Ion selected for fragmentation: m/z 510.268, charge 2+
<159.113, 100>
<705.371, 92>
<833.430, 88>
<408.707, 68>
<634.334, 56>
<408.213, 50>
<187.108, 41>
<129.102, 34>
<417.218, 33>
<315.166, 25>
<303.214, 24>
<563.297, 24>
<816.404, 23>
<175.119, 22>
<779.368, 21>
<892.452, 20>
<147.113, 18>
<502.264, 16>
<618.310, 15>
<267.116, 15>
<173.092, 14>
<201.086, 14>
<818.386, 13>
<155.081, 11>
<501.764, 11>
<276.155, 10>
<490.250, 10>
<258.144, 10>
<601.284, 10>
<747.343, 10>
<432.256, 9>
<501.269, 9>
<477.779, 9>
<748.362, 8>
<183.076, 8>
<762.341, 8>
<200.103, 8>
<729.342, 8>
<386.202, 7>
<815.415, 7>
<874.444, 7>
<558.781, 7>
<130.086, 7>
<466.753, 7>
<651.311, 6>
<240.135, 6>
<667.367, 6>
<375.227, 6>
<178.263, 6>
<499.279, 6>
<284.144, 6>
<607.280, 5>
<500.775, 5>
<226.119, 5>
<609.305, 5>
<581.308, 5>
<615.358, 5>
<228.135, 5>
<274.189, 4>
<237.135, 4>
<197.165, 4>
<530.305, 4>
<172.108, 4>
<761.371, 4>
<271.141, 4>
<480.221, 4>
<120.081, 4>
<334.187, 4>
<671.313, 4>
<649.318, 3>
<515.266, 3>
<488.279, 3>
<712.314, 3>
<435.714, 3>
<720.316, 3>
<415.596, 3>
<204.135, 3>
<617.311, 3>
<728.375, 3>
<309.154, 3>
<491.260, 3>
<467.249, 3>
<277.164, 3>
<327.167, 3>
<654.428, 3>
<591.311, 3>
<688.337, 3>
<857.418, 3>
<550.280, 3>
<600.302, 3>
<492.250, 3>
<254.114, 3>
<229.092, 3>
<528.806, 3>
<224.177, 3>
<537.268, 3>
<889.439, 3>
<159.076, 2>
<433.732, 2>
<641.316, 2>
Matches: {"SVQAAMEKR": "99%"}
PTMs: none
Molecular formula: C41H74N14O14S
Monoisotopic mass: 1018.5230 Da
Explained intensity: 59%
Observed mass: 1018.521 Da
Residues the ladder does not order: none
Marked peaks:
- y1, 175.119
- y2, 303.214
- y3, 432.256
- y4, 563.297
- y5, 634.334
- y6, 705.371
- y7, 833.430
- y7 2+, 417.218
- y8 2+, 466.753
- b2, 187.108
- b3, 315.166
- b4, 386.202
- y5-NH3, 617.311
- y5-NH3 2+, 309.154
- y7-H2O, 815.415
- y7-NH3, 816.404
- y7-H2O 2+, 408.213
- y7-NH3 2+, 408.707
- a2, 159.113
- int. QA-CO, 172.108
- int. QA, 200.103
- int. VQ, 228.135
- int. EK-H2O, 240.135
- int. EK, 258.144
- int. QAA, 271.141
Likely co-fragmented peptide: EAAEQDVEK, 2+, precursor 509.74. Ions: y1 147.113, b2 201.086, y2 276.155, y3 375.227, y4 490.250, y5 618.310, y7 818.386

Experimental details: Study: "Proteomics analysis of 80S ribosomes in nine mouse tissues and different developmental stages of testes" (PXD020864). Sample organism: Mus musculus. Sample details: material: liver; time: adult; extract: 80S ribosome (monosome) proteins. Digestion was done with trypsin. Mass spectrometer: Orbitrap Fusion Lumos. Fragmentation method: HCD.